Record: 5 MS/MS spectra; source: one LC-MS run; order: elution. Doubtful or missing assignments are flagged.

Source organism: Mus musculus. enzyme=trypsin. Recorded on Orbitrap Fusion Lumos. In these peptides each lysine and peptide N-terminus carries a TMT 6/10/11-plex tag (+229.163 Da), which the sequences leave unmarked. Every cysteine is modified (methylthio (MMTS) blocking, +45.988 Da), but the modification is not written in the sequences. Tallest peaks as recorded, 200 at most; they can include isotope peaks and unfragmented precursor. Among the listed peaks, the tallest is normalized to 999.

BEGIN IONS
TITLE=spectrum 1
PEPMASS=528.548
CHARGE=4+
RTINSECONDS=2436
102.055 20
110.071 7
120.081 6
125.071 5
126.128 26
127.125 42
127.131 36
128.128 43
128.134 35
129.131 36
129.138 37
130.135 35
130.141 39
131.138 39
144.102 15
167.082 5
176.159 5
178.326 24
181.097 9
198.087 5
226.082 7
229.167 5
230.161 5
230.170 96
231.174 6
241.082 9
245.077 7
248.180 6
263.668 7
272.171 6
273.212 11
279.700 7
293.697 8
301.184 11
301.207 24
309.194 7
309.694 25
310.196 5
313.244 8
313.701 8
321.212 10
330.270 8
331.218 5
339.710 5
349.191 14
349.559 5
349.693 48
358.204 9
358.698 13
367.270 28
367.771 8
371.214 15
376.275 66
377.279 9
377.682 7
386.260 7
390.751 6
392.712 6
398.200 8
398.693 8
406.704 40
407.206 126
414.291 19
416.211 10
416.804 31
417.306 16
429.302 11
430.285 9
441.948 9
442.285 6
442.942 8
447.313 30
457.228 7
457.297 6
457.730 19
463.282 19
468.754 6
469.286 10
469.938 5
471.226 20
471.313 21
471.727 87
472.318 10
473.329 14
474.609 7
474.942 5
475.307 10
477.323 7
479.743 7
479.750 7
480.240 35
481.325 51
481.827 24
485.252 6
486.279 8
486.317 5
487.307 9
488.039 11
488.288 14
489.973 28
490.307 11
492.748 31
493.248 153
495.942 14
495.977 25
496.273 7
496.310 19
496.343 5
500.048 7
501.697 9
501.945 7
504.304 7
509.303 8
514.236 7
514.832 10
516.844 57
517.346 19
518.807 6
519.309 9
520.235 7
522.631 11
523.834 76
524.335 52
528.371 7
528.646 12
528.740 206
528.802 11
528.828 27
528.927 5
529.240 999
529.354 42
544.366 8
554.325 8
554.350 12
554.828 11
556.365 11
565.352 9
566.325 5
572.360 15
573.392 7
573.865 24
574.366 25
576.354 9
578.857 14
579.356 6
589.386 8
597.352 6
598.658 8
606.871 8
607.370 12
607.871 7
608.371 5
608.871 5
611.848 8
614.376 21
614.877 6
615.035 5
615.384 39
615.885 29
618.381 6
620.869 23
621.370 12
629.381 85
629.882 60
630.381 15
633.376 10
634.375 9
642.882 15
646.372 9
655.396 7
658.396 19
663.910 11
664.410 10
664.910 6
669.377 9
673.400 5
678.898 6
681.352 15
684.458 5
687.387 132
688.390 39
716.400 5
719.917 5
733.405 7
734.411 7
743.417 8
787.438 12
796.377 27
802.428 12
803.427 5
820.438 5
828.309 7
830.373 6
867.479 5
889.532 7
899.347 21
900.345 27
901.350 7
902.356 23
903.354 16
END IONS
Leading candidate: ALGTN[Deamidated]PT[Phospho]NAEVKK
Estimated confidence: very likely, 90%
What each peak is:
immonium E	102.055
reporter	126.128
reporter	127.125
reporter	127.131
reporter	128.128
reporter	128.134
reporter	129.131
reporter	129.138
reporter	130.135
reporter	130.141
reporter	131.138
tag ion	230.170
tag ion iso1	231.174
a1	273.212
b1	301.207
y2^2+	367.270
y2^2+ iso1	367.771
y1	376.275
y1 iso1	377.279
b2	414.291
y3^2+	416.804
y3^2+ iso1	417.306
b3	471.313
b3 iso1	472.318
y4^2+	481.325
y4^2+ iso1	481.827
y5^2+	516.844
y5^2+ iso1	517.346
a4	544.366
b4-H2O	554.350
y6-NH3^2+	565.352
b4	572.360
y6^2+	573.865
y6^2+ iso1	574.366
y7-H3PO4^2+	615.384
y7-H3PO4^2+ iso1	615.885
y8-H3PO4^2+	663.910
y8-H3PO4^2+ iso1	664.410
y8-H3PO4^2+ iso2	664.910
b5-H2O	669.377
b5	687.387
b5 iso1	688.390
b7-H3PO4	867.479

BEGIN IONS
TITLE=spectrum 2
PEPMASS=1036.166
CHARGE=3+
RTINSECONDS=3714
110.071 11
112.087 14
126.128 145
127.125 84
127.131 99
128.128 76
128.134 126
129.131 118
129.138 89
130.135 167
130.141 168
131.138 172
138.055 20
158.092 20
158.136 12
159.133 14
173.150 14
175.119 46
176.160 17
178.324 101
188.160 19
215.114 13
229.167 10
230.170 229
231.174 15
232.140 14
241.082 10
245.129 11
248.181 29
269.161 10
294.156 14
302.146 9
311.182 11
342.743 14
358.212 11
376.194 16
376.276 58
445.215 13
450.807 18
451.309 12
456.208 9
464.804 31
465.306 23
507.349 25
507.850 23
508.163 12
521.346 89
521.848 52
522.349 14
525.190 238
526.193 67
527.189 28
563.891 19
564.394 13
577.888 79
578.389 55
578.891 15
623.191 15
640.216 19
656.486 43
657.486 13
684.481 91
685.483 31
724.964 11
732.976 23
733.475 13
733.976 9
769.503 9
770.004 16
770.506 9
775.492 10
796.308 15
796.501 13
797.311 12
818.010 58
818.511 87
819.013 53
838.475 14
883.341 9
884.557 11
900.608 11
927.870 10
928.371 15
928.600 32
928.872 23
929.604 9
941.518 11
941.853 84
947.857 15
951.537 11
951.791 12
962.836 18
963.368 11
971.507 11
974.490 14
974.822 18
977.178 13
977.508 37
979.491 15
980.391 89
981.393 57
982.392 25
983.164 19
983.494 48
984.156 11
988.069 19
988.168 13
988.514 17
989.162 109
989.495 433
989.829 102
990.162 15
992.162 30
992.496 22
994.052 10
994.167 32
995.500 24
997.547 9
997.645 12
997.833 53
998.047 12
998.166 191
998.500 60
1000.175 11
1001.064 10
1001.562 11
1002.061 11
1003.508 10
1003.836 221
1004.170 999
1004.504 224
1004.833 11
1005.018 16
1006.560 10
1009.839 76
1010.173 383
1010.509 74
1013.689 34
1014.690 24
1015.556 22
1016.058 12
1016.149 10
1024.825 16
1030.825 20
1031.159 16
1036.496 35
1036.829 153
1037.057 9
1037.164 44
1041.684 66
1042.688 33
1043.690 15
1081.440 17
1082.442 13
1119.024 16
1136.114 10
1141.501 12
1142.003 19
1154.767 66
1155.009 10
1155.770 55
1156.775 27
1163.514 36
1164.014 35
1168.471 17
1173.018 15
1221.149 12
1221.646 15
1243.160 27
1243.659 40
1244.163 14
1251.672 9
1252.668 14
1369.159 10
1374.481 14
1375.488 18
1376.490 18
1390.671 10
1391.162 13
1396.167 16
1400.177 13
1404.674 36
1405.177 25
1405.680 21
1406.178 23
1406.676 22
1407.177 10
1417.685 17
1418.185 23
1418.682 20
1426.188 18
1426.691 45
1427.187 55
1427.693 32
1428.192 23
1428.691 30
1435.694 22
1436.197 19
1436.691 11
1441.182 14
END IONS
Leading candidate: PKPFIIPGRTS[Phospho]GCSTPSGVDCGSGR
Estimated confidence: likely, 75%
Close rivals: PKPFIIPGRT[Phospho]SGCSTPSGVDCGSGR [long shot, 20%]
Positional isomers that this scan does not fully resolve.
What each peak is, assuming the first:
immonium R-NH3	112.087
reporter	126.128
reporter	127.125
reporter	127.131
reporter	128.128
reporter	128.134
reporter	129.131
reporter	129.138
reporter	130.135
reporter	130.141
reporter	131.138
y1-NH3	158.092
y1	175.119
y2-NH3	215.114
tag ion	230.170
tag ion iso1	231.174
y2	232.140
y3-NH3	302.146
internal PGR	311.182
b2^2+	342.743
internal PFI	358.212
y4	376.194
internal PSGVD	456.208
b4^2+	464.804
b4^2+ iso1	465.306
y5-NH3	508.163
b5^2+	521.346
b5^2+ iso1	521.848
b5^2+ iso2	522.349
y5	525.190
y5 iso1	526.193
b6^2+	577.888
b6^2+ iso1	578.389
b6^2+ iso2	578.891
y6-NH3	623.191
y6	640.216
a2	656.486
a2 iso1	657.486
b2	684.481
b2 iso1	685.483
b9^2+	732.976
b9^2+ iso1	733.475
b9^2+ iso2	733.976
y8	796.308
y8 iso1	797.311
b11-H3PO4^2+	818.010
b11-H3PO4^2+ iso1	818.511
b11-H3PO4^2+ iso2	819.013
y9	883.341
a4	900.608
y19-H3PO4^2+	927.870
y19-H3PO4^2+ iso1	928.371
b4	928.600
y19-H3PO4^2+ iso2	928.872
b4 iso1	929.604
y10-NH3	963.368
y10	980.391
y10 iso1	981.393
y10 iso2	982.392
p-H3PO4^3+	1003.508
b14-NH3^2+	1005.018
a5	1013.689
a5 iso1	1014.690
b5	1041.684
b5 iso1	1042.688
b5 iso2	1043.690
y11	1081.440
y11 iso1	1082.442
b6	1154.767
b6 iso1	1155.770
b6 iso2	1156.775
y12	1168.471
y14	1374.481
y14 iso1	1375.488
y14 iso2	1376.490
b24-H3PO4^2+	1417.685
b24-H3PO4^2+ iso1	1418.185
b24-H3PO4^2+ iso2	1418.682

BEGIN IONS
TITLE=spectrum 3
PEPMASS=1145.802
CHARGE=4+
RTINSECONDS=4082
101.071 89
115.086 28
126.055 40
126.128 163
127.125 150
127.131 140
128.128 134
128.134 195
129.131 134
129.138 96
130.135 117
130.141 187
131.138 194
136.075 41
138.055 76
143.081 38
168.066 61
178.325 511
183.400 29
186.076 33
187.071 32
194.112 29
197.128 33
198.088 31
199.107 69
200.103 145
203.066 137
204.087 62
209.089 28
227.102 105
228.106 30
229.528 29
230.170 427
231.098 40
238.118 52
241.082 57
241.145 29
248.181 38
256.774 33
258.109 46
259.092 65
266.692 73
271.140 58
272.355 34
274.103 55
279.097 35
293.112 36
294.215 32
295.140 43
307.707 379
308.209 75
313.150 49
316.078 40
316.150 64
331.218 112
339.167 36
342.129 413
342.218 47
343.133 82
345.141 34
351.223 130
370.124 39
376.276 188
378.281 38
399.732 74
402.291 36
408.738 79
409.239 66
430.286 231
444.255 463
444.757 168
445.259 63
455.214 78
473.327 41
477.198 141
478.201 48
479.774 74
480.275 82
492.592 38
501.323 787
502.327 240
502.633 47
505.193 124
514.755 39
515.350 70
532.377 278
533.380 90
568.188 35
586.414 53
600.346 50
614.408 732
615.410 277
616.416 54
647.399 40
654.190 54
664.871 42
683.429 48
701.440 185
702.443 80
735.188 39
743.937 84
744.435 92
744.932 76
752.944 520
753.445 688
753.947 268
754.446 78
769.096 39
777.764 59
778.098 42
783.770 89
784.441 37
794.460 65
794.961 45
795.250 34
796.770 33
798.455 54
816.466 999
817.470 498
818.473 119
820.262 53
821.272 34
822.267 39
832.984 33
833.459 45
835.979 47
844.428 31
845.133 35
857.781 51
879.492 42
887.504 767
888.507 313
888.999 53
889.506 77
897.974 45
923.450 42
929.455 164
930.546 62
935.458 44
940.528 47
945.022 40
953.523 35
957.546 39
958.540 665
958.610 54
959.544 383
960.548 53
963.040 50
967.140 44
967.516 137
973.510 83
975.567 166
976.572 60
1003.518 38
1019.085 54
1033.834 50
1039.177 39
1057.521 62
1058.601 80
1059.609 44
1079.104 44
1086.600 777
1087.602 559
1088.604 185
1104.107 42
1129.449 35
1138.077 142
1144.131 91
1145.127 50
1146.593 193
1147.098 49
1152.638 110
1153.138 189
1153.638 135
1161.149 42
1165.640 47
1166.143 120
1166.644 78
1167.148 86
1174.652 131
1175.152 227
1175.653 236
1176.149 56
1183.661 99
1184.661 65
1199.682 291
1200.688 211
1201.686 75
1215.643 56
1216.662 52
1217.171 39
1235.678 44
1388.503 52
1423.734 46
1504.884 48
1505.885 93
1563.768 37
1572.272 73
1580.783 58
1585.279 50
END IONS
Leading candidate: TVAISDAAQLPQDYCTT[Phospho]PGGTLFSTT[Phospho]PGGTRIIYDRK isolated at M+1
Estimated confidence: toss-up, 45%
Close rivals: TVAISDAAQLPQDY[Phospho]CTTPGGTLFSTT[Phospho]PGGTRIIYDRK isolated at M+1 [long shot, 20%]; TVAISDAAQLPQDYCT[Phospho]TPGGTLFSTT[Phospho]PGGTRIIYDRK isolated at M+1 [long shot, 10%]; something unlisted [long shot, 25%]
Positional isomers that this scan does not fully resolve.
What each peak is, assuming the first:
immonium Q	101.071
internal AA-CO	115.086
reporter	126.128
reporter	127.125
reporter	127.131
reporter	128.128
reporter	128.134
reporter	129.131
reporter	129.138
reporter	130.135
reporter	130.141
reporter	131.138
immonium Y	136.075
internal AA	143.081
internal DA	187.071
internal AQ	200.103
internal SD	203.066
tag ion	230.170
internal DAA	258.109
y2^2+	266.692
internal AAQ	271.140
internal SDA	274.103
internal DY	279.097
internal PGGT	313.150
internal ISD	316.150
b1	331.218
internal SDAA	345.141
y1	376.276
a2	402.291
b2	430.286
a3	473.327
b3	501.323
b3 iso1	502.327
y2-NH3	515.350
y2	532.377
y2 iso1	533.380
a4	586.414
b4	614.408
b4 iso1	615.410
b4 iso2	616.416
y3	647.399
b5-H2O	683.429
b5	701.440
b5 iso1	702.443
y11-H2O^2+	743.937
y11-NH3^2+	744.435
y11-NH3^2+ iso1	744.932
y11^2+	752.944
y11^2+ iso1	753.445
y11^2+ iso2	753.947
y11^2+ iso3	754.446
y12-H3PO4^2+	794.460
y12-H3PO4^2+ iso1	794.961
b6-H2O	798.455
b6	816.466
b6 iso1	817.470
b6 iso2	818.473
b7	887.504
b7 iso1	888.507
b7 iso2	889.506
a8	930.546
b8-H2O	940.528
b8	958.540
b8 iso1	959.544
b8 iso2	960.548
a9	1058.601
a9 iso1	1059.609
b9	1086.600
b9 iso1	1087.602
b9 iso2	1088.604
y20-H3PO4^2+	1174.652
y20-H3PO4^2+ iso1	1175.152
y20-H3PO4^2+ iso2	1175.653
y20-H3PO4^2+ iso3	1176.149
b10	1199.682
b10 iso1	1200.688
b10 iso2	1201.686
y11	1504.884
y11 iso1	1505.885

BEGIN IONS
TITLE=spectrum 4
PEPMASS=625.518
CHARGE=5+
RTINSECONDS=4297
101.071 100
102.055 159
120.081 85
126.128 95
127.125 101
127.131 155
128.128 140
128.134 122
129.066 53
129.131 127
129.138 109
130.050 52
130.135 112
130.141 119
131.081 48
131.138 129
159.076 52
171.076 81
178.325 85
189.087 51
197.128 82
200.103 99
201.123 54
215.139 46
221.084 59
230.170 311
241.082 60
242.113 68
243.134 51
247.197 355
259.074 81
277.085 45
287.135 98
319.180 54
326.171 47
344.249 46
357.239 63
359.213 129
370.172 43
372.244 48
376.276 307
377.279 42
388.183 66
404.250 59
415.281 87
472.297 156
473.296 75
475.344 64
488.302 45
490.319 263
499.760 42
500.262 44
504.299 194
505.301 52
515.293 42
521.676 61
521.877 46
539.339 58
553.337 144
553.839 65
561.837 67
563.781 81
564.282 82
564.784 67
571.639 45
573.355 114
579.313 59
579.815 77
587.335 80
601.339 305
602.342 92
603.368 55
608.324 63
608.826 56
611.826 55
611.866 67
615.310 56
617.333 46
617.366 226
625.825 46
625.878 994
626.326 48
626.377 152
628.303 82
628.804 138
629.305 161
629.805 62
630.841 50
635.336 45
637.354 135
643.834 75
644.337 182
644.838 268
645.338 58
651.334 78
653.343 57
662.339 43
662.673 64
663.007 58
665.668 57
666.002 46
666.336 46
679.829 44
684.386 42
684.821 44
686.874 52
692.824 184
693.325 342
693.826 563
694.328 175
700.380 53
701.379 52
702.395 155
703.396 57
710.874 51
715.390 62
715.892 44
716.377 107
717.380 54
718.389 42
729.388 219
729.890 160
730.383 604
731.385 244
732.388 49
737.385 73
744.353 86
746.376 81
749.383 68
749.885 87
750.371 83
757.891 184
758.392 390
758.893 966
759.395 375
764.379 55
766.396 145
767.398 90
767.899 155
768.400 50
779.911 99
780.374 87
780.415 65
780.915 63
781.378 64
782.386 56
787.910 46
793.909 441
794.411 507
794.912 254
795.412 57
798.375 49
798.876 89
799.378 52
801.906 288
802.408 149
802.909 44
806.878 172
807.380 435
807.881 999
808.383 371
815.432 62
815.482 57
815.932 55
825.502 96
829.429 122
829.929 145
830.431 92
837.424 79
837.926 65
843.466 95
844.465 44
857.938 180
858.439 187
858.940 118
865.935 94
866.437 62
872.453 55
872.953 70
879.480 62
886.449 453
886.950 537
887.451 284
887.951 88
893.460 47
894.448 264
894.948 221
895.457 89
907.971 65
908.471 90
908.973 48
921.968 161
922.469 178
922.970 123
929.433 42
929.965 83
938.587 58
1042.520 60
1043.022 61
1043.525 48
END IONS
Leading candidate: ELEEISERLEEASGATSAQIEMNK isolated at M+1
Estimated confidence: toss-up, 55%
Close rivals: ELEEISERLEEASGATSAQ[Deamidated]IEMNK [toss-up, 40%]
The extra dalton could be deamidation or an isotope peak.
What each peak is, assuming the first:
immonium Q	101.071
immonium E	102.055
reporter	126.128
reporter	127.125
reporter	127.131
reporter	128.128
reporter	128.134
reporter	129.131
reporter	129.138
reporter	130.135
reporter	130.141
reporter	131.138
tag ion	230.170
b1	359.213
y1	376.276
y1 iso1	377.279
b2	472.297
b2 iso1	473.296
y2	490.319
b3	601.339
b3 iso1	602.342
b8^2+	608.324
b8^2+ iso1	608.826
b10^2+	729.388
b10^2+ iso1	729.890
b4	730.383
b4 iso1	731.385
y4-H2O	732.388
b11^2+	793.909
b11^2+ iso1	794.411
b11^2+ iso2	794.912
b11^2+ iso3	795.412
b12^2+	829.429
b12^2+ iso1	829.929
b12^2+ iso2	830.431
b5	843.466
b5 iso1	844.465

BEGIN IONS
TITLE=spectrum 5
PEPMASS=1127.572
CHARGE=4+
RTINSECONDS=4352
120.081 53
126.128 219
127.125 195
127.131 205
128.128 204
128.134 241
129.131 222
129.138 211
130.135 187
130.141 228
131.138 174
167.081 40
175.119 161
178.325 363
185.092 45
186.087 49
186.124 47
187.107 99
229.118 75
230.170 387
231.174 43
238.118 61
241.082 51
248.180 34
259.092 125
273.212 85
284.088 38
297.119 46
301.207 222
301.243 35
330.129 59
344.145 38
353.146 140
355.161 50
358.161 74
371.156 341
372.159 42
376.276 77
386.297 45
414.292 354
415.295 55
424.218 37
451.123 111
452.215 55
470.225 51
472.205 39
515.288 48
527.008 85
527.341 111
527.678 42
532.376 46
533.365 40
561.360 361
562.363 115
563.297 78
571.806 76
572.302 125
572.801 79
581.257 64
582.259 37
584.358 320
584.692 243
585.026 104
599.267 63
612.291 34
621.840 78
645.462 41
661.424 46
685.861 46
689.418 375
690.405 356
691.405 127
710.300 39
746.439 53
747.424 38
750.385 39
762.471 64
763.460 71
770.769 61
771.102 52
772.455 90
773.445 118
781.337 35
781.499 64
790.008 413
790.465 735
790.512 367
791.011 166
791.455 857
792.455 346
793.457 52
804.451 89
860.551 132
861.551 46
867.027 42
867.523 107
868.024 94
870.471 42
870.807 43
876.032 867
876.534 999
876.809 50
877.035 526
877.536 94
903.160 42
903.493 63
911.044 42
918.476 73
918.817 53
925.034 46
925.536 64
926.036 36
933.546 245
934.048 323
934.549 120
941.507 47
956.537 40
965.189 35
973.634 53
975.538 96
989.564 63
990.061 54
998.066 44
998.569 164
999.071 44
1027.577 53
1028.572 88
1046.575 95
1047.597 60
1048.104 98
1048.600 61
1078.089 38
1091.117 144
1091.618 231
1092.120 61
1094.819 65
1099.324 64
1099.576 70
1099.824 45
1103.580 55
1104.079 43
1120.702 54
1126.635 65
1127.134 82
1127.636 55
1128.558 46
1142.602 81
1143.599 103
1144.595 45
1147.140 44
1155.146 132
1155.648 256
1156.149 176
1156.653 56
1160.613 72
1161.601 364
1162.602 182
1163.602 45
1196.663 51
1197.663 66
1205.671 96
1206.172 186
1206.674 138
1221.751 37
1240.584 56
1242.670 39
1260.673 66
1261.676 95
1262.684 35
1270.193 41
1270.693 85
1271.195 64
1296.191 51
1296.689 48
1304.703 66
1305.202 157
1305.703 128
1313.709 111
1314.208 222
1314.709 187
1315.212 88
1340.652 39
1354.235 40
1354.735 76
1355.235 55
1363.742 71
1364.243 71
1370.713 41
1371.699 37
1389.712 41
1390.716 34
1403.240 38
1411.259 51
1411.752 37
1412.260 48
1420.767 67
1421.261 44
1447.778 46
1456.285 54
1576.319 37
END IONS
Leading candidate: ALFQTPSADVEEANVS[Phospho]ETGASVEN[Deamidated]GDKTFISQLKR
Estimated confidence: very likely, 90%
What each peak is:
immonium F	120.081
reporter	126.128
reporter	127.125
reporter	127.131
reporter	128.128
reporter	128.134
reporter	129.131
reporter	129.138
reporter	130.135
reporter	130.141
reporter	131.138
internal PS-H2O	167.081
y1	175.119
internal PS	185.092
internal AN	186.087
internal SV	187.107
internal VE	229.118
tag ion	230.170
tag ion iso1	231.174
internal EE-H2O	241.082
internal EE	259.092
a1	273.212
b1	301.207
internal EEA	330.129
internal DVE	344.145
internal VEE	358.161
internal PSAD	371.156
internal PSAD iso1	372.159
a2	386.297
b2	414.292
b2 iso1	415.295
internal PSADV	470.225
y9^3+	527.008
y9^3+ iso1	527.341
y9^3+ iso2	527.678
y2	532.376
a3	533.365
b3	561.360
b3 iso1	562.363
y11^3+	584.358
y11^3+ iso1	584.692
y11^3+ iso2	585.026
internal PSADVE	599.267
y3	645.462
a4	661.424
b4	689.418
a5	762.471
b5-H2O	772.455
b5-NH3	773.445
y9-NH3^2+	781.499
y9^2+	790.008
b5	790.465
y9^2+ iso1	790.512
y9^2+ iso2	791.011
y5	860.551
y5 iso1	861.551
y11-H2O^2+	867.027
y11-NH3^2+	867.523
y11-NH3^2+ iso1	868.024
y11^2+	876.032
y11^2+ iso1	876.534
y11^2+ iso2	877.035
y11^2+ iso3	877.536
y12-NH3^2+	925.034
y12-NH3^2+ iso1	925.536
y12-NH3^2+ iso2	926.036
y12^2+	933.546
y12^2+ iso1	934.048
y12^2+ iso2	934.549
b7-H2O	956.537
y6	973.634
y13^2+	998.066
b8-H2O	1027.577
y14^2+	1047.597
y14^2+ iso1	1048.104
y14^2+ iso2	1048.600
y15^2+	1091.117
y15^2+ iso1	1091.618
y15^2+ iso2	1092.120
y7	1120.702
b9-H2O	1142.602
b9-H2O iso1	1143.599
b9-H2O iso2	1144.595
y17^2+	1155.146
y17^2+ iso1	1155.648
y17^2+ iso2	1156.149
y17^2+ iso3	1156.653
b9	1160.613
y18-H2O^2+	1196.663
y18^2+	1205.671
y18^2+ iso1	1206.172
y18^2+ iso2	1206.674
y8	1221.751
y19-NH3^2+	1261.676
y19^2+	1270.193
y19^2+ iso1	1270.693
y19^2+ iso2	1271.195
y20-H3PO4^2+	1304.703
y20-H3PO4^2+ iso1	1305.202
y20-H3PO4^2+ iso2	1305.703
y21-H3PO4^2+	1354.235
y21-H3PO4^2+ iso1	1354.735
y21-H3PO4^2+ iso2	1355.235
b11-H2O	1370.713
b11-NH3	1371.699
y22-H3PO4^2+	1411.259
y22-H3PO4^2+ iso1	1411.752
y22-H3PO4^2+ iso2	1412.260